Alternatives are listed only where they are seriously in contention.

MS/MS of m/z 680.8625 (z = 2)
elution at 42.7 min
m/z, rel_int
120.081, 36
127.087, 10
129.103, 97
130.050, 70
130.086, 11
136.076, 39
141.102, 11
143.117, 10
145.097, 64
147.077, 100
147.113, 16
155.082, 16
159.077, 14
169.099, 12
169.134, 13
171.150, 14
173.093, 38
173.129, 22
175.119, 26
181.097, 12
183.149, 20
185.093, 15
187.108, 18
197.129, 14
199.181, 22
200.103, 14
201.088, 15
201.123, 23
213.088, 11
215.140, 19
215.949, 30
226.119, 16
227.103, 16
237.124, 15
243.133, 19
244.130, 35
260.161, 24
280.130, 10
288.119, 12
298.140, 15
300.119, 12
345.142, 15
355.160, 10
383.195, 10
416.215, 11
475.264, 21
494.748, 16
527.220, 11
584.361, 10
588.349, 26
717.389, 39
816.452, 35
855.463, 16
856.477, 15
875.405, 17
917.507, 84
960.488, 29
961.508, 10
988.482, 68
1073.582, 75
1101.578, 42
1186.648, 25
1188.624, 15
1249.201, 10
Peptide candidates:
1) TADGVTVELAASAR: very likely, 90%
PTMs: none
Theoretical neutral mass: 1359.6994 Da
Precursor mass error: +8.1 ppm
Intensity explained: 29%
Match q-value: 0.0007
Measured neutral mass: 1359.710 Da
Identified fragments:
917.51  y9+
1073.58  y11+
145.10  a2+
717.39  y7+
173.09  b2+
816.45  y8+
175.12  y1+
588.35  y6+
475.26  y5+
155.08  b2-H2O+
1188.62  y12+
345.14  b4+
288.12  b3+

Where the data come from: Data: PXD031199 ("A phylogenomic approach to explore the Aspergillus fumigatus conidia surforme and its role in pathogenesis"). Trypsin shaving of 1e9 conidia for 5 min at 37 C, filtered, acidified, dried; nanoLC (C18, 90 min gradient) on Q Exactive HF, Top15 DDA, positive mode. Sample conditions: material: conidial surface peptides (trypsin shaving); medium: potato dextrose agar. The peptides come from proteins digested with trypsin. The data come from Q Exactive HF.